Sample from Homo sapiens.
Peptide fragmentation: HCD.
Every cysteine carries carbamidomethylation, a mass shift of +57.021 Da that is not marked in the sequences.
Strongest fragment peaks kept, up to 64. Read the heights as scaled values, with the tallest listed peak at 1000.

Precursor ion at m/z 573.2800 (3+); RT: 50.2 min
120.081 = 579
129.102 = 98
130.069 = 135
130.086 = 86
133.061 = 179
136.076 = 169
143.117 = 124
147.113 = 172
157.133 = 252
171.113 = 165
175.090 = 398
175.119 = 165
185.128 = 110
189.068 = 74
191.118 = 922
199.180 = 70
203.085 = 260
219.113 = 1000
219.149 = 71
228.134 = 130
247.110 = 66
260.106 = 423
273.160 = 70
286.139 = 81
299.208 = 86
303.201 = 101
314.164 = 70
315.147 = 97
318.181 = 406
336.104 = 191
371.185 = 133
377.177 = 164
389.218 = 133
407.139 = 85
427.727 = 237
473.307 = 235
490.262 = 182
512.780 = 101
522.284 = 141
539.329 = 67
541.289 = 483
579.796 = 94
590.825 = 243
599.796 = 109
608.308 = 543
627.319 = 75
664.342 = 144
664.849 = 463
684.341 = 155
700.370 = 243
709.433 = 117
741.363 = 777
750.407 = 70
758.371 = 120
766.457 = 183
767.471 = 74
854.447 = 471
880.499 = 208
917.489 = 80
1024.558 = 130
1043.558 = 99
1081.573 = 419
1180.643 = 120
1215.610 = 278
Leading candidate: MAGMM[Oxidation]VGGILGGHLSDR
Est. probability: 80%
Other candidates: MAGM[Oxidation]MVGGILGGHLSDR (5%)
Organism: Homo sapiens; Observed mass: 1716.818 Da
Assigned peaks (top candidate): a2 at 175.090; y1 at 175.119; b2 at 203.085; int(GGI) at 228.134; b3 at 260.106; y5²⁺ at 314.164; int(GMM[Oxidation]) at 336.104; y7²⁺ at 371.185; y3 at 377.177; int(AGMM[Oxidation]) at 407.139; y8²⁺ at 427.727; y4 at 490.262; y10²⁺ at 512.780; y11²⁺ at 541.289; y12²⁺ at 590.825; y5 at 627.319; y13²⁺ at 664.342; y6 at 684.341; y7 at 741.363; y15²⁺ at 758.371; y8 at 854.447; y10 at 1024.558; y11 at 1081.573; y12 at 1180.643